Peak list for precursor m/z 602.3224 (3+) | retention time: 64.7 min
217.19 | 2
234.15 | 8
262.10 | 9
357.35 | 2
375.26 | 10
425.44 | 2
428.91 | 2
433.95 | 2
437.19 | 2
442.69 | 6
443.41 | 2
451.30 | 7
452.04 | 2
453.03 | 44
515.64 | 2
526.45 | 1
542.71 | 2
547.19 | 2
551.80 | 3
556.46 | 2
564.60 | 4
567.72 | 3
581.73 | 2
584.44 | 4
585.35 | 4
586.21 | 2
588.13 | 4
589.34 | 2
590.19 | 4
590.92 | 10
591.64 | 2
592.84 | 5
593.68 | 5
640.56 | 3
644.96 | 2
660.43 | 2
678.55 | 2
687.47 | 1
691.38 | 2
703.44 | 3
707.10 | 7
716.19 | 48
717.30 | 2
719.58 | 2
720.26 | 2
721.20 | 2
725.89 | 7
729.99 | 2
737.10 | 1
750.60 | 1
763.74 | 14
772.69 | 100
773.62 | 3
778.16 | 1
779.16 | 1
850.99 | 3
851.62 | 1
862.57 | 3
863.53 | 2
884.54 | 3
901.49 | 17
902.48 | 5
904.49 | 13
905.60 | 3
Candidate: NFLGRDPTPEAFLISK (0.99)
Calculated mass: 1803.9519 Da
Mass error: -3.6 ppm
Matched intensity: 71%
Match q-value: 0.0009
Precursor neutral mass: 1803.945 Da
Order taken from the database: N1-F2, G4-D6, P7-T8, P9-L13, S15-K16
Interpreted peaks:
* 234.15 = y2
* 262.10 = b2
* 375.26 = b3
* 451.30 = b8++
* 453.03 = y8++
* 551.80 = y10++
* 590.92 = b11-H2O++
* 660.43 = y6-H2O
* 703.44 = b6
* 716.19 = y13++
* 729.99 = b13++
* 763.74 = y14-H2O++ or y14-NH3++
* 772.69 = y14++
* 901.49 = b8
* 902.48 = b8 isotope
* 904.49 = y8
* 905.60 = y8 isotope

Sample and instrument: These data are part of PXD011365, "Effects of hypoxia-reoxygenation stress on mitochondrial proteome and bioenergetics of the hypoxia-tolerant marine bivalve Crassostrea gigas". The sample derives from Magallana gigas. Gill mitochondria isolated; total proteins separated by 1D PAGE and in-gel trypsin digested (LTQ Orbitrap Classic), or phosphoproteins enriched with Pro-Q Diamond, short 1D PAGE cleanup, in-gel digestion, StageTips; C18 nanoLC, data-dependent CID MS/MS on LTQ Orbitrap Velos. Recorded for this sample: material: gill mitochondria. Peptides were produced with trypsin as the protease. Note that fragmentation was by CID. Fragment m/z values are accurate only to about 0.5.